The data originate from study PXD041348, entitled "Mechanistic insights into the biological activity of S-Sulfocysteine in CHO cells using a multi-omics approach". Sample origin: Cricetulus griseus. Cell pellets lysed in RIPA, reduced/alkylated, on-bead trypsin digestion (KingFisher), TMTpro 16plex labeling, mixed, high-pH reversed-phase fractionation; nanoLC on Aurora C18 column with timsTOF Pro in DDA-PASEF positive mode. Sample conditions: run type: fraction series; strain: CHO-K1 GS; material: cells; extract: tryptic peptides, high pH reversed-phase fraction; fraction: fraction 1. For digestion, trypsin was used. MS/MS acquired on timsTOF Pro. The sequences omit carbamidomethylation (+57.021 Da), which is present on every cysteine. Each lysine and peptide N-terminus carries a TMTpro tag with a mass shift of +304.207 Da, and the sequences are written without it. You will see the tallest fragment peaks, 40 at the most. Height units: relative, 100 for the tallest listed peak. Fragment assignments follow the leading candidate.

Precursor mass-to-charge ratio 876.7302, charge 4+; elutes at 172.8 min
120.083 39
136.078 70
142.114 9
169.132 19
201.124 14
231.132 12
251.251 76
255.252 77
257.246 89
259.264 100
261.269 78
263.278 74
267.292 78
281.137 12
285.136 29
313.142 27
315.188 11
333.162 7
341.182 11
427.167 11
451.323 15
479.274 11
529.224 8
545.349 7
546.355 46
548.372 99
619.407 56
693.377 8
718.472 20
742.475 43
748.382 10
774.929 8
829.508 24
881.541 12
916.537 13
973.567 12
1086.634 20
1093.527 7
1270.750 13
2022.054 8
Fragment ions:
451.323  y1 +K
548.372  y2 +P
619.407  y3 +A
718.472  y4 +V
881.541  y5 +Y
546.355  b3 +LGA
742.475  b5 +PV
829.508  b6 +S
916.537  b7 +S
973.567  b8 +G
1086.634  b9 +L
2022.054  b18
120.083  immonium F
136.078  immonium Y
Best candidate: LGAPVSSGLSDLFDLTSGVGTLSGSYVAPK (prob. 0.90)
Modified residues: only the fixed ones
Molecular formula: C145[13C]14H257N33[15N]4O50
Intensity explained: 37%
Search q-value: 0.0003
Observed mass: 3502.892 Da
Residues whose order the peaks leave open: L1-A3, P4-V5, S10-G18, V19-S25